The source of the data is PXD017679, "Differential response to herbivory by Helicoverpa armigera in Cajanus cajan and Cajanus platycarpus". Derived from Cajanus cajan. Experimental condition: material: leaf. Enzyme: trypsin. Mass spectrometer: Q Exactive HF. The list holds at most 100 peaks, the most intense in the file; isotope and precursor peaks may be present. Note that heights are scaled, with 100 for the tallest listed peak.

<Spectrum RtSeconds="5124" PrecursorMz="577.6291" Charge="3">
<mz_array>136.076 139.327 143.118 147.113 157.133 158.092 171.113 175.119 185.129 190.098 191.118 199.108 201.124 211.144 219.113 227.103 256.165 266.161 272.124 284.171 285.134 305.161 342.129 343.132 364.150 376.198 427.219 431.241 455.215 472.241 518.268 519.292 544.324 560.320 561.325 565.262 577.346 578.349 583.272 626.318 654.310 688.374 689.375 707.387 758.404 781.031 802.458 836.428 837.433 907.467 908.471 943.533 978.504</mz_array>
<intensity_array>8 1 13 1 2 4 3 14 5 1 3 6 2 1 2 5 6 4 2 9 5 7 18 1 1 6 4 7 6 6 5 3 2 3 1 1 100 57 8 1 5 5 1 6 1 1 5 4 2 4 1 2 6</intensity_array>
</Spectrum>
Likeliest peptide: AVPEDLQAAEYLFHK (firm, 99%)
Modified residues: none
Chemical formula: C80H119N19O24
Calculated mass: 1729.8675 Da
Precursor error: -1.2 ppm
Matched intensity: 30%
Bonds covered: 9 of 14
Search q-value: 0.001
Peak labels: 147.113 (y1) | 284.171 (y2) | 431.241 (y3) | 544.324 (y4) | 707.387 (y5) | 836.428 (y6) | 907.467 (y7) | 978.504 (y8) | 171.113 (b2) | 266.161 (y2-H2O) | 143.118 (a2) | 272.124 (internal AAE) | 342.129 (internal PED) | 364.150 (internal AEY) | 455.215 (internal PEDL) | 583.272 (internal PEDLQ) | 654.310 (internal PEDLQA) | 136.076 (Y immonium) | 343.132 (internal PED+i) | 837.433 (y6+i) | 908.471 (y7+i)